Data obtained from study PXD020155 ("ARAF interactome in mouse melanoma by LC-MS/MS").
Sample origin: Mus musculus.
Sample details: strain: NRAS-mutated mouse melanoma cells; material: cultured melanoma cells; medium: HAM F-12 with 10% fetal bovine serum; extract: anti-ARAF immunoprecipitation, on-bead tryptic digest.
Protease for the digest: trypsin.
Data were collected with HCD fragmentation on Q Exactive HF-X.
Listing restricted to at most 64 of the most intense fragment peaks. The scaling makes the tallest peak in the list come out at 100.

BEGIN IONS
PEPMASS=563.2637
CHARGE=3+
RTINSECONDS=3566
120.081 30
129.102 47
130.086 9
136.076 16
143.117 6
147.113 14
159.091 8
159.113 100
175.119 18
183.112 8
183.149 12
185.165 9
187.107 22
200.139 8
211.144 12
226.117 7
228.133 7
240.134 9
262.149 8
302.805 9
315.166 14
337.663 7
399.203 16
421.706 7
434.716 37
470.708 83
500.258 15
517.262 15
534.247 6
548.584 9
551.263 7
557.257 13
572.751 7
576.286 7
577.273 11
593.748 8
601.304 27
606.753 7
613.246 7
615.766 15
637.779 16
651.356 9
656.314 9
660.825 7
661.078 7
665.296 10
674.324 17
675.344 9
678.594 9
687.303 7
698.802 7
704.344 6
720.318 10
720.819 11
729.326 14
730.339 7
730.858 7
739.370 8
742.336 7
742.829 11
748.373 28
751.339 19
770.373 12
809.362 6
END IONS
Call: SVQVPIYDFTTHSR with a calcium ion in place of two protons (+37.947 Da) (unlocalised) 90%
Source protein: Uridine-cytidine kinase-like 1 (Uckl1, Q91YL3) | Protein positions: 177-190 | Protein's organism: Mus musculus
Explained peaks: 120.08 [immonium F]; 136.08 [immonium Y]; 159.11 [a(2)]; 175.12 [y(1)]; 187.11 [b(2)]; 262.15 [y(2)]; 315.17 [b(3)]; 500.26 [y(4)]; 557.26 [p-H2O+++]; 601.30 [y(5)]; 637.78 [y(10)++]; 742.34 [y(12)-H2O++]; 742.83 [y(12)-NH3++]; 748.37 [y(6)]; 751.34 [y(12)++]